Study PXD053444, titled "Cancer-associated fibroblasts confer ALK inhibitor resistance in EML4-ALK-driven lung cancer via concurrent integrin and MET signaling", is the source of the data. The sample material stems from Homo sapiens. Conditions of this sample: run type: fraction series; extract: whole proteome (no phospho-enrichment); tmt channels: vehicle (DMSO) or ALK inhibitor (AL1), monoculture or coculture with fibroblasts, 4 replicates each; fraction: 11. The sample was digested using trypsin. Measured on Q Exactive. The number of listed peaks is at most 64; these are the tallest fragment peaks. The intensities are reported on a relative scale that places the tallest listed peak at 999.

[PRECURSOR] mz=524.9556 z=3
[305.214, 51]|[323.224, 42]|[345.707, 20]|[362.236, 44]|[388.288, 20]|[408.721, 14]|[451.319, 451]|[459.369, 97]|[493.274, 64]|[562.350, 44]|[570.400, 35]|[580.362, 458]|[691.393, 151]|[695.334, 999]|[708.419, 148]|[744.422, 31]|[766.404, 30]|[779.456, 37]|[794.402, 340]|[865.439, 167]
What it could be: {"[TMTpro]-GMSDVAQEK[TMTpro]": "very high"}
Molecular formula: C54[13C]14H115N13[15N]4O22S
Mass error: -1.6 ppm
Cleavages seen: 7 of 8
Protein: Protein flightless-1 homolog (FLII, Q13045)
Observed mass: 1571.845 Da
Order not shown by the fragments: S3-D4
Assigned peaks:
[305.214, 51] <tag ion>|[323.224, 42] <?>|[345.707, 20] <y3-H2O++>|[362.236, 44] <b1+>|[388.288, 20] <?>|[408.721, 14] <?>|[451.319, 451] <y1+>|[459.369, 97] <?>|[493.274, 64] <b2+>|[562.350, 44] <y2-H2O+>|[570.400, 35] <?>|[580.362, 458] <y2+>|[691.393, 151] <y3-NH3+>|[695.334, 999] <b4+>|[708.419, 148] <y3+>|[744.422, 31] <?>|[766.404, 30] <a5+>|[779.456, 37] <y4+>|[794.402, 340] <b5+>|[865.439, 167] <b6+>